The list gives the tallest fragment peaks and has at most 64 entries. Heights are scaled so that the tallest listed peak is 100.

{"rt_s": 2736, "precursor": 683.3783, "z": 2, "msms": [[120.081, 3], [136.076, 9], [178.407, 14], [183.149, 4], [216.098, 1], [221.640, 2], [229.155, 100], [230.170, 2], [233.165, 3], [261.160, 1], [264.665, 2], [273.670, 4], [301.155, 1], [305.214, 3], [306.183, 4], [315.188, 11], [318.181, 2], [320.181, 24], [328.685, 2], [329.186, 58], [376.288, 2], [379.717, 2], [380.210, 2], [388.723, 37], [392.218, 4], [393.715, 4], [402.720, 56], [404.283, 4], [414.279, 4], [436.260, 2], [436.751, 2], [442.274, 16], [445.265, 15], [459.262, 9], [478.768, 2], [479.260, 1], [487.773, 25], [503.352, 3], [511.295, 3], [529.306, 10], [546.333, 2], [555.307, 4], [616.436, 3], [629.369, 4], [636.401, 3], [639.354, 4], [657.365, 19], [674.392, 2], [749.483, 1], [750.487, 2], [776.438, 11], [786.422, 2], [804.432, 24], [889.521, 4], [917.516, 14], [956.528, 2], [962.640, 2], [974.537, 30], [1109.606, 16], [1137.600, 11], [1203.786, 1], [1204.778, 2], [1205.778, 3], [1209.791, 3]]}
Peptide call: (+304.21)-HSQFIGYPI
Chance of being right: 0.50
Alternative assignments: (+304.21)-HSQFLGYPI - 0.50
Labelled peaks (top candidate): 120.081 is imm. F, 136.076 is imm. Y, 216.098 is SQ internal, 229.155 is y2, 233.165 is FI-CO internal, 261.160 is FI internal, 305.214 is intact tag, 318.181 is FIG internal, 392.218 is y3, 393.715 is b4-H2O^2+, 402.720 is b4^2+, 414.279 is a1, 442.274 is b1, 459.262 is b5^2+, 478.768 is b6-H2O^2+, 479.260 is b6-NH3^2+, 487.773 is b6^2+, 511.295 is b2-H2O, 529.306 is b2, 629.369 is a3, 639.354 is b3-H2O, 657.365 is b3, 776.438 is a4, 786.422 is b4-H2O, 804.432 is b4, 889.521 is a5, 917.516 is b5, 956.528 is b6-H2O, 974.537 is b6, 1109.606 is a7, 1137.600 is b7

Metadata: Source organism: Homo sapiens. Experimental condition: strain: HCT116; material: cell lysate; extract: soluble fraction after 48-58 °C heat gradient; multiplexed treatments: water control, O-acetyl-ADP-ribose, ADP-ribose, nicotinamide, NAD, AMP (1 mM each). Protein cleavage by trypsin. MS/MS on Orbitrap Fusion Lumos, fragmentation by HCD.